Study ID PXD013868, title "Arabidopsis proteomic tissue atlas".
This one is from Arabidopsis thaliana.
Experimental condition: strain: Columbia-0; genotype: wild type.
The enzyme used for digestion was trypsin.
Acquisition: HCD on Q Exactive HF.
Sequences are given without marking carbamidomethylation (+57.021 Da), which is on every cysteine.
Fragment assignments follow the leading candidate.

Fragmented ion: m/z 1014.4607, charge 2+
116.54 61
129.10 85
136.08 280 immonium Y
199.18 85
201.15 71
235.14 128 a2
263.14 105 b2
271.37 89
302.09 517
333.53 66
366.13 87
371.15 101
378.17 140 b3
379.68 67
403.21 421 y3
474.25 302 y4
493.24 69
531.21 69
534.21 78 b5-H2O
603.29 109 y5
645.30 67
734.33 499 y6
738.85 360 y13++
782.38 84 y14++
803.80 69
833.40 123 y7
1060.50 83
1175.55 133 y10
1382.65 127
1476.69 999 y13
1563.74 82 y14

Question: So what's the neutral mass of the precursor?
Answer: M = (m/z − 1.00728) × 2 = 2026.907 Da.

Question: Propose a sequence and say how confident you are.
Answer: VYDSSPGFDNLVMEAPMR
Estimated confidence: high, 99%

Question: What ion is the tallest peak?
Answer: The signal at m/z 1476.69 corresponds to y13, namely the last 13 residues (PGFDNLVMEAPMR), charge 1+.

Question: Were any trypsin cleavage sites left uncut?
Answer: Count: 0.